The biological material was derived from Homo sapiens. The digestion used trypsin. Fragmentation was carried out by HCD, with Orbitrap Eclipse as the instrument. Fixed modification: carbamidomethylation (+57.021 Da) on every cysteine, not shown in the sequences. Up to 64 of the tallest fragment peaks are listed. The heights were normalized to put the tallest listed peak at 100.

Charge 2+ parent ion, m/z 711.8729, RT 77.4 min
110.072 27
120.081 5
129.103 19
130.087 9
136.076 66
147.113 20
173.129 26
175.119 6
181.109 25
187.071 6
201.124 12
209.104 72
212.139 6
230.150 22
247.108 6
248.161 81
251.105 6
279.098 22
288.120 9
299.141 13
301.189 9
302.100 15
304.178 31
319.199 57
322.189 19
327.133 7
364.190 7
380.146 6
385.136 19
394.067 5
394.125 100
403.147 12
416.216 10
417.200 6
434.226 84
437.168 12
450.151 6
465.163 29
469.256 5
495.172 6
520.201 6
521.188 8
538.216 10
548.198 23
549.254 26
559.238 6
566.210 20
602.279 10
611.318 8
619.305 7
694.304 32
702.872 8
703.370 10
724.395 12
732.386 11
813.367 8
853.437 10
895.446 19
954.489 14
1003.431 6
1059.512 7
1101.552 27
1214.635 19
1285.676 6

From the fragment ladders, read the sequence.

At charge 2+, a precursor m/z of 711.8729 gives a neutral mass of 1421.731 Da.

y series, read from the C-terminus, starting from water plus a proton (19.018):
y1 175.119: +156.101 = R
y 611.318: +436.199 = a stretch that the mass alone does not identify
y 724.395: +113.077 = L/I
y 853.437: +129.042 = E
y 954.489: +101.052 = T
y 1101.552: +147.063 = F
y 1214.635: +113.083 = L/I
y 1285.676: +71.041 = A
Subtracting the last y ion from MH+: 137.06 = H

b ladder as read from the N-terminus, with a proton (1.007) as the base:
b2 209.104: +208.097 = a gap that fits A + H (order open)
b3 322.189: +113.085 = L/I
b4 469.256: +147.067 = F

Reading, N- to C-terminus: HALFTEL[gap 436.199]R (unresolved stretches are given as masses). L is written for L/I.

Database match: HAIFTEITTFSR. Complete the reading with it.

- TTFS: calculated 436.196, observed 436.199
Total: 1421.730 Da calculated, 1421.731 Da from the precursor.

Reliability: almost certain, 99%
Ions assigned: imm H = 110.07, imm F = 120.08, y1 = 175.12, a2 = 181.11, b2 = 209.10, b3-H2O = 304.18, b3 = 322.19, b4 = 469.26, y5 = 611.32, precursor-H2O^2 = 702.87, precursor-NH3^2 = 703.37, y6 = 724.40, y7 = 853.44, y8 = 954.49, y9 = 1101.55, y10 = 1214.64, y11 = 1285.68
Further peaks fit a co-eluting peptide: QYANDNGVDGVWTYDDATK, charge 3, m/z 711.31; its peaks: y1 = 147.11, y2 = 248.16, y3 = 319.20, y4 = 434.23, y5 = 549.25, y7 = 813.37